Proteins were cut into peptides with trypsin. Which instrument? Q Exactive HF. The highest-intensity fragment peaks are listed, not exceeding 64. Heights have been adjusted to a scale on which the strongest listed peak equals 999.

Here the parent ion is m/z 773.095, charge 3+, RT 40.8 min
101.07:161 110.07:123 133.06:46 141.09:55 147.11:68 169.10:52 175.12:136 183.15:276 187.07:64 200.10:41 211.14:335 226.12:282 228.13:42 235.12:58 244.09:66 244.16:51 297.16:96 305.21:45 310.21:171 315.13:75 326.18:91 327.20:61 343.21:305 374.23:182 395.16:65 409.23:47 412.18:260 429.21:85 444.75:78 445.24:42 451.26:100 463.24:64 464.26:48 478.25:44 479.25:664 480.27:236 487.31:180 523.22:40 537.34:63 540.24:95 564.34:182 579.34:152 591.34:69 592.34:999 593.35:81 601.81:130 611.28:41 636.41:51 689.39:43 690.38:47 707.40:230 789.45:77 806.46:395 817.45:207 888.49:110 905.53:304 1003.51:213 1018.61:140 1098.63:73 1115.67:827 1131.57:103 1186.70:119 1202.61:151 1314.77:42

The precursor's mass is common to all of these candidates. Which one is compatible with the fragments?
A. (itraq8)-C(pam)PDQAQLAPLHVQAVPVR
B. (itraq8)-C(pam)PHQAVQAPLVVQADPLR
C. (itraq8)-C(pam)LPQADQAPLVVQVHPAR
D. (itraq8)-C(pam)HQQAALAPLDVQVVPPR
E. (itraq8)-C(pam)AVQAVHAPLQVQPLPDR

Answer: C ((itraq8)-C(pam)LPQADQAPLVVQVHPAR).

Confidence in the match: probable
Peak identities: {"101.07": "immonium Q", "110.07": "immonium H", "169.10": "internal AP", "175.12": "y1", "183.15": "internal LP-CO", "187.07": "internal AD", "200.10": "internal QA", "211.14": "internal LP", "226.12": "internal PQ", "228.13": "internal VQ", "235.12": "internal HP", "244.09": "internal DQ", "297.16": "internal PQA", "310.21": "internal PLV", "315.13": "internal QAD", "326.18": "y3-NH3", "327.20": "internal VVQ", "343.21": "y3", "412.18": "internal PQAD", "444.75": "y8-NH3(2+)", "451.26": "a1", "463.24": "y4-NH3", "464.26": "internal VQVH", "479.25": "b1", "480.27": "y4", "537.34": "internal PLVVQ", "540.24": "internal PQADQ", "564.34": "a2", "579.34": "y5", "592.34": "b2", "611.28": "internal PQADQA", "689.39": "b3", "690.38": "y6-NH3", "707.40": "y6", "789.45": "a4", "806.46": "y7", "817.45": "b4", "888.49": "b5", "905.53": "y8", "1003.51": "b6", "1018.61": "y9", "1098.63": "y10-NH3", "1115.67": "y10", "1131.57": "b7", "1186.70": "y11", "1202.61": "b8", "1314.77": "y12"}